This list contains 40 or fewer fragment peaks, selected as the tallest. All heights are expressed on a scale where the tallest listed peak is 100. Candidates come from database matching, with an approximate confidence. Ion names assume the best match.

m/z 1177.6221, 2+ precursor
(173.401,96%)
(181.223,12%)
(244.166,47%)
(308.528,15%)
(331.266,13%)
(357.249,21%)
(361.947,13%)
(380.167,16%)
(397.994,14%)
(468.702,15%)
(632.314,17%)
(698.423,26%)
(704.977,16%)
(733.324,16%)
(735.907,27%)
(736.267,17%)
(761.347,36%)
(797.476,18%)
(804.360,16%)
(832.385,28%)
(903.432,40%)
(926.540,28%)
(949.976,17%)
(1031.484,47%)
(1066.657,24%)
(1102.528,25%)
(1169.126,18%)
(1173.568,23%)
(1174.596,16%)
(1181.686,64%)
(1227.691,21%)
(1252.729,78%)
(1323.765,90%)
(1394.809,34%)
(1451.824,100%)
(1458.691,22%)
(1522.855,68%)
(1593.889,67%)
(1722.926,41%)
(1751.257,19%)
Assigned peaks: 244.166 y2 | 357.249 y3 | 698.423 y7 | 797.476 y8 | 1066.657 y11 | 1181.686 y12 | 1252.729 y13 | 1323.765 y14 | 1394.809 y15 | 1451.824 y16 | 1522.855 y17 | 1593.889 y18 | 1722.926 y19 | 632.314 b7 | 761.347 b8 | 832.385 b9 | 903.432 b10 | 1031.484 b12 | 1102.528 b13 | 1173.568 b14 | 1458.691 b17 | 1169.126 precursor-NH3++
Candidates, best first:
#1 VVGSM(ox)AAEAAGAAAN(deam)GLVVANGVIPK, probability 0.98
PTMs: oxidation on M5 and deamidation on N15 | Precursor mass error: -0.6 ppm | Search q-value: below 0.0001 | From protein: NMT1/THI5 like protein (FEAC_16880, A0A0D8FTJ8) | Organism: Ferrimicrobium acidiphilum | Precursor neutral mass: 2353.230 Da

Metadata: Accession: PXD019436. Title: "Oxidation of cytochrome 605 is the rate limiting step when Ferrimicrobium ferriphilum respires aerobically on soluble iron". Species sampled: Ferrimicrobium acidiphilum DSM 19497. Sample conditions: run type: fraction series; strain: DSM 19497; material: cells; fraction: basic reverse phase fraction 10. Protein cleavage by trypsin. Tandem mass spectra were obtained on Orbitrap Fusion by means of HCD fragmentation.